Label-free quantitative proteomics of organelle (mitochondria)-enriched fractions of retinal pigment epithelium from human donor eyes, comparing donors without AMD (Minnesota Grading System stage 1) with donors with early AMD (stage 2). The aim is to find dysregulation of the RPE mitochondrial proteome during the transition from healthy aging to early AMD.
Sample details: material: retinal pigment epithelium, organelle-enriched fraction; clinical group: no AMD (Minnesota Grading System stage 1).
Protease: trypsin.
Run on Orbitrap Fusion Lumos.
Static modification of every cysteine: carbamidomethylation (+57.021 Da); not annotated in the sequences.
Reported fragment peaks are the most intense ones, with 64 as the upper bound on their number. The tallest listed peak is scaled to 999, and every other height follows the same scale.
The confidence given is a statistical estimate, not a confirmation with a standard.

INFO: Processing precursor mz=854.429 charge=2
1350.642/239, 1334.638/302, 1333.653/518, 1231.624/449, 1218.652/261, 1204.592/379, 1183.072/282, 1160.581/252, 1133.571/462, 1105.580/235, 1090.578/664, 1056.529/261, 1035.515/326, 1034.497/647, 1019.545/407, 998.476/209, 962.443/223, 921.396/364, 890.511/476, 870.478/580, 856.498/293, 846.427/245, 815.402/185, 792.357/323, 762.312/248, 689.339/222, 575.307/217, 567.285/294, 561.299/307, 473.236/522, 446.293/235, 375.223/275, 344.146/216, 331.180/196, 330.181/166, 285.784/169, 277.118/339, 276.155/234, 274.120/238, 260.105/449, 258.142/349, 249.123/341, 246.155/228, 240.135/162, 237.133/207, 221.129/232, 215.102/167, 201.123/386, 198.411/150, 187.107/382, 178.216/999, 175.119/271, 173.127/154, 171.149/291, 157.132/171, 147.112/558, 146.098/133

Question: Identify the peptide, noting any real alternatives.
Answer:
  RGQFSTDELVAEVEK (99%)

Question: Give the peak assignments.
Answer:
mz,ion
147.112,y1
276.155,y2
375.223,y3
575.307,y5
792.357,b7
921.396,b8
1034.497,b9
1133.571,b10
567.285,b10²⁺
1204.592,b11
1333.653,b12
258.142,y2-H2O

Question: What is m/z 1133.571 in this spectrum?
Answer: The ion b10 accounts for m/z 1133.571: the first 10 residues (RGQFSTDELV), charge 1+.

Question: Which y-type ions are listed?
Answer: y1, y2, y3 and y5.

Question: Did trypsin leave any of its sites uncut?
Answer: The chain stayed uncut after R1, which makes 1.

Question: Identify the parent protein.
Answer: Clathrin heavy chain 2 (CLTCL1, P53675), residues 837 to 851 (shared; other genes: 1).